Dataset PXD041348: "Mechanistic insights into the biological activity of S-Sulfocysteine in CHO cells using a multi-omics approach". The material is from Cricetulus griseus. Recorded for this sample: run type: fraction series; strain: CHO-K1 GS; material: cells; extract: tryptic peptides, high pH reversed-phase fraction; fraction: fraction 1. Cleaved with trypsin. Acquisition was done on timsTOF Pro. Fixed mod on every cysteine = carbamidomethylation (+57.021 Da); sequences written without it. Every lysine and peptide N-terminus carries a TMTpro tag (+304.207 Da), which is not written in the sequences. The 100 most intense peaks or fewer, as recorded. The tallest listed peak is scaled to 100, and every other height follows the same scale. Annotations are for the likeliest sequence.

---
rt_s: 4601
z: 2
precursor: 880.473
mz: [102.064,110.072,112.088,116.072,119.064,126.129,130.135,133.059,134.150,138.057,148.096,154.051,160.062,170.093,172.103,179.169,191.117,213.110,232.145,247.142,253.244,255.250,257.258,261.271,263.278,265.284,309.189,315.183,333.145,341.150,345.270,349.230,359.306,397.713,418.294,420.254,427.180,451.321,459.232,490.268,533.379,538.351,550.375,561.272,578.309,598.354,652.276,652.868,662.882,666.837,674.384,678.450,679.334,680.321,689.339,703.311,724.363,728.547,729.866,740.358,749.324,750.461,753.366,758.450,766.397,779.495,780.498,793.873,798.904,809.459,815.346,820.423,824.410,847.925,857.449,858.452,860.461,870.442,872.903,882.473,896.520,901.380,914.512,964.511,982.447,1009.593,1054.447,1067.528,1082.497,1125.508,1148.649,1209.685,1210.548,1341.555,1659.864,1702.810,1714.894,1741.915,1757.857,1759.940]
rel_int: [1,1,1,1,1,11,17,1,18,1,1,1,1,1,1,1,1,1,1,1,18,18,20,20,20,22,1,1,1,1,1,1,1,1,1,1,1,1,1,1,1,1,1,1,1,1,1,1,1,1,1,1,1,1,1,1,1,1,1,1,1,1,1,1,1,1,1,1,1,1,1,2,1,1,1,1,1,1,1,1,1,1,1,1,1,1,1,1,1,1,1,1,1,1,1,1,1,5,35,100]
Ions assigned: y(1) = 451.321, y(3) = 678.450, y(4) = 779.495, y(6) = 1009.593, y(8) = 1209.685, b(3) = 680.321, b(7) = 1082.497, b(8) = 1210.548, p = 1759.940, reporter ion = 126.129, reporter ion = 130.135, reporter ion = 134.150, y(4) 13C = 780.498
Potential peptides: {"DMEATETQVK": "60%"}
Precursor neutral mass: 1758.931 Da